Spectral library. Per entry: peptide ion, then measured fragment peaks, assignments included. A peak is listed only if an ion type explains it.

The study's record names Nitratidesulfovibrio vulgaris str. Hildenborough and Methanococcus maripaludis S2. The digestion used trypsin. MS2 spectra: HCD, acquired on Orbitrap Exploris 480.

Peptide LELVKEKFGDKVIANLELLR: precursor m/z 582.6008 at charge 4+
102.0552 14 imm(E)
120.0810 11 imm(F)
175.1194 21 y1
215.1395 61 a2
243.1344 63 b2
288.2040 16 y2
356.2187 20 b3
401.2881 64 y3
512.3203 10 y4-H2O
530.3308 100 y4
625.0364 12 y16 3+
643.4153 41 y5
658.0581 12 y17 3+
693.9041 19 b12 2+
695.7551 24 y18 3+
738.7681 19 y19 3+
744.4345 10 y13 2+
750.4471 10 b13 2+
757.4590 32 y6
785.9654 20 b14 2+
828.4963 44 y7
834.4703 10 b15-NH3 2+
842.9897 22 b15 2+
873.0062 11 y15 2+
937.0529 14 y16 2+
941.5823 33 y8
1040.6514 9 y9
Estimated confidence: firm

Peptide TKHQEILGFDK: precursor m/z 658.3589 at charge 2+
110.0715 18 imm(H)
120.0813 5 imm(F)
129.1025 62 y1-H2O
130.0866 9 y1-NH3
147.1131 18 y1
212.1405 6 b2-H2O
230.1511 19 b2
262.1406 14 y2
266.1265 8 int. HQ
349.1993 10 b3-H2O
367.2088 6 b3
466.2314 20 y4
495.2737 5 b4
508.2520 5 int. HQEI
543.7839 100 y9 2+
579.3142 14 y5
585.3058 5 b10 2+
607.8325 10 y10 2+
624.3131 5 b5
649.3527 13 prec-H2O 2+
649.8422 11 prec-NH3 2+
692.4022 8 y6
737.3923 7 b6
821.4476 15 y7
850.4763 7 b7
932.4755 10 y8-NH3
949.5008 31 y8
1054.5801 6 b9
1086.5614 39 y9
1169.5940 6 b10
Estimated confidence: firm